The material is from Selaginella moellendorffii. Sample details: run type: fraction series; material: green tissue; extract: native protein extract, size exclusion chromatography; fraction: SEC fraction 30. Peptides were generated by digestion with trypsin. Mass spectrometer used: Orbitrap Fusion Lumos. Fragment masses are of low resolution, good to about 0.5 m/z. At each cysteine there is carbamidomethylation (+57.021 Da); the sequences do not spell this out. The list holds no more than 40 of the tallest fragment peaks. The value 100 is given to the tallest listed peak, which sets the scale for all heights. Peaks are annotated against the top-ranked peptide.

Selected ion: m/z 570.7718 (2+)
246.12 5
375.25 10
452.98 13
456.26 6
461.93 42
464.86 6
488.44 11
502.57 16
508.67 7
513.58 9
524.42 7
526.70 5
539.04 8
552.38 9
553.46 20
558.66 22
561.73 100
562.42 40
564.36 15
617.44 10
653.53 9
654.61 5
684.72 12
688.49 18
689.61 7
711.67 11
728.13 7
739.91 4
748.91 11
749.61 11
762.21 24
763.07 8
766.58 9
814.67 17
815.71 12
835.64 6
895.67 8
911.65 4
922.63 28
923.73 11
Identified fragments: 561.73 [p-H2O 2+]; 461.93 [y8 2+]; 922.63 [y8]; 688.49 [y6]; 923.73 [y8 13C]; 488.44 [y4]; 375.25 [y3]; 617.44 [y5]; 653.53 [b6]; 766.58 [b7]; 895.67 [b8]; 689.61 [y6 13C]; 524.42 [b5]; 835.64 [y7]; 654.61 [b6 13C]; 246.12 [y2]
Peptide: AFSM[+15.9949]AELEAR
Conf.: 99%
Next best: nothing close
Molecular formula: C48H77N13O17S; Calculated monoisotopic mass: 1139.5281 Da; Precursor mass error: +0.8 ppm; Intensity explained: 49%; Precursor neutral mass: 1139.529 Da; Residues the ladder does not order: A1-F2, A9-R10